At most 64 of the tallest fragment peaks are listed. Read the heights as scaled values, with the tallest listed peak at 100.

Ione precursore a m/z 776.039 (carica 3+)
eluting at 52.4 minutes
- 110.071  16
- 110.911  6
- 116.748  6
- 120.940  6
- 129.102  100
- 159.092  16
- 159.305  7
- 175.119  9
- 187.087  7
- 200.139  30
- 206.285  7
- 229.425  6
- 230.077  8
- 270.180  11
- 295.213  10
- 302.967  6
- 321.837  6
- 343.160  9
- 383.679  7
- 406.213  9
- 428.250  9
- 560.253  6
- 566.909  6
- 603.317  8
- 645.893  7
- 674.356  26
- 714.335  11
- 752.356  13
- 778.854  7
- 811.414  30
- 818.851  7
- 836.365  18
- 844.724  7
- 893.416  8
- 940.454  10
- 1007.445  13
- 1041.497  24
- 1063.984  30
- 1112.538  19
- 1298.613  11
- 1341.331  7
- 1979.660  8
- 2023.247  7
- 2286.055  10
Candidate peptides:
1) AKLDNLDEEWATEHANQVSR (99%)
Formula: C98H152N30O36 | Theoretical neutral mass: 2325.0986 Da | Matched intensity: 58% | Bond coverage: 15 of 19 | Neutral mass: 2325.095 Da | Order not shown by the fragments: N5-L6, N16-S19
Peaks accounted for:
Imm-H: 110.071
Imm-W: 159.092
y1: 175.119
b2: 200.139
internal DN: 230.077
b3-H2O: 295.213
internal LDN: 343.160
y7 2+: 406.213
b4: 428.250
y5: 603.317
y6: 674.356
y12 2+: 714.335
y19 3+: 752.356
y13 2+: 778.854
y7: 811.414
y14 2+: 836.365
y8: 940.454
y17 2+: 1007.445
y9: 1041.497
y18 2+: 1063.984
y10: 1112.538
y11: 1298.613

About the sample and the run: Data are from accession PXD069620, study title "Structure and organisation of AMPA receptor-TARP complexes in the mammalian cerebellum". Sample species: Sus scrofa domesticus. The sample: material: cerebellar synaptosome AMPA receptor complexes; treatment: GluA4 nanobody (Nb74) pull-down. Protein digestion was performed with trypsin. Measured on Q Exactive Plus (HCD).